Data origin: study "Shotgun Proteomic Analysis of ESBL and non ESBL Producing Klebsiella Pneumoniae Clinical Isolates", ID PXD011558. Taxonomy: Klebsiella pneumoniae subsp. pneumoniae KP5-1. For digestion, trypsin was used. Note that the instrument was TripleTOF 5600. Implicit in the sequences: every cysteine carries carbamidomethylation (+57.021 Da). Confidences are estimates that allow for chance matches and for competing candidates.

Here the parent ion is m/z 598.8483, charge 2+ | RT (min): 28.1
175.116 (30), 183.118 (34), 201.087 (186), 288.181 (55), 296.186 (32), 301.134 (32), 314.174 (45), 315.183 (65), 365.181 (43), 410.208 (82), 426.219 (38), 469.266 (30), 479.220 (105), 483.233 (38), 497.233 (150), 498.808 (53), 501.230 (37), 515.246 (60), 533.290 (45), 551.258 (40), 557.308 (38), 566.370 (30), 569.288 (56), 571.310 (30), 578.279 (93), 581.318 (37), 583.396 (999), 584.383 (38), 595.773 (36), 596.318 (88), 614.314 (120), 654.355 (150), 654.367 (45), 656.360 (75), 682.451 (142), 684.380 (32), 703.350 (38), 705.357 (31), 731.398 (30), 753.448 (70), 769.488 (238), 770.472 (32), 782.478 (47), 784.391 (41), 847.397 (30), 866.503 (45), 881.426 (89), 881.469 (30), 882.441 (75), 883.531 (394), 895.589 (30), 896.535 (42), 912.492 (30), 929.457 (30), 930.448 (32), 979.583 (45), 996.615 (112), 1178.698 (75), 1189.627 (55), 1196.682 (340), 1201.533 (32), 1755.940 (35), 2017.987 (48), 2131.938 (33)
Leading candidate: EALNSVPVVLR - 99%
Formula: C53H93N15O16; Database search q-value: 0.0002; Precursor neutral mass: 1195.682 Da
Ions assigned: 175.116: y1, 583.396: y5, 682.451: y6, 769.488: y7, 883.531: y8, 996.615: y9, 498.808: y9²⁺, 201.087: b2, 314.174: b3, 515.246: b5, 614.314: b6, 566.370: y5-NH3, 866.503: y8-NH3, 979.583: y9-NH3, 410.208: b4-H2O, 497.233: b5-H2O, 596.318: b6-H2O, 1196.682: p